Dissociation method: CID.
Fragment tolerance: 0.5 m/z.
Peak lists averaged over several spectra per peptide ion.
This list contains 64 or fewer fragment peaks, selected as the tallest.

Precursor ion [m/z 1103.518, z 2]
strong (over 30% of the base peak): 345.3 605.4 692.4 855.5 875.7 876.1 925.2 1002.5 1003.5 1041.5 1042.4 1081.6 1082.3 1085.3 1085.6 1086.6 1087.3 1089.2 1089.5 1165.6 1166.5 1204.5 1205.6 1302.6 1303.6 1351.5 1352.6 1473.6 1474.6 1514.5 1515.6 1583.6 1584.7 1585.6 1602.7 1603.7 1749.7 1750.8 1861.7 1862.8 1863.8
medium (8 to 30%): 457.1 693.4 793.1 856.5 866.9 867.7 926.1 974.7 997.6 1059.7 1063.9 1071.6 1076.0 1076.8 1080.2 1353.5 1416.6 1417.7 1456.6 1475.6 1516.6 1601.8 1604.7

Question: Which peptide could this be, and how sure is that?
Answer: Q(pyro)FVVFEGNHYFYSPYPTK, 99%

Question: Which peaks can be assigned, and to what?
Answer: y3 (345.3); y5 (605.4); y6 (692.4); y7 (855.5); y8 (1002.5); y9 (1165.6); y10 (1302.6); y11 (1416.6); y12 (1473.6); y13 (1602.7); y14 (1749.7); y14++ (875.7); y15++ (925.2); y16++ (974.7); b4 (457.1); b9 (1041.5); b10 (1204.5); b11 (1351.5); b12 (1514.5); b13 (1601.8); b15 (1861.7); y12-NH3 (1456.6); y6 isotope (693.4); y7 isotope (856.5); y8 isotope (1003.5); b9 isotope (1042.4); y9 isotope (1166.5); b10 isotope (1205.6); y10 isotope (1303.6); b11 isotope (1352.6); y11 isotope (1417.7); y12 isotope (1474.6); b12 isotope (1515.6); y13 isotope (1603.7); y14 isotope (1750.8); b15 isotope (1862.8)